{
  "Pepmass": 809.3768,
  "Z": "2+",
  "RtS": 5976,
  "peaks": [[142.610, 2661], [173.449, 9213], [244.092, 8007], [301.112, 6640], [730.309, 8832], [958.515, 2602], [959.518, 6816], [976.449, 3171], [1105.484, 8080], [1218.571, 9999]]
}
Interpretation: NEGVIEFVSYSDMK (90%)
Chemical formula: C71H108N16O25S | Error: -0.1 ppm | Backbone bonds with an ion: 6 of 13 | Protein: Serine/arginine-rich splicing factor 4 (SRSF4, Q08170) | Protein's organism: Homo sapiens | Precursor neutral mass: 1616.739 Da | Residues whose order the peaks leave open: N1-E2, F7-V8, S9-K14
Peak annotations: 730.309: y6; 976.449: y8; 1105.484: y9; 1218.571: y10; 244.092: b2; 301.112: b3

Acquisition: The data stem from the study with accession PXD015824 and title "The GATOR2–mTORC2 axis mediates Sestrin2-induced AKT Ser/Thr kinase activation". The sample was obtained from Homo sapiens. Recorded for this sample: strain: HepG2; material: cell lysate; extract: anti-Flag pull-down; time: 24 h after adenovirus. For digestion, trypsin was used. MS2 spectra: HCD, acquired on Orbitrap Fusion.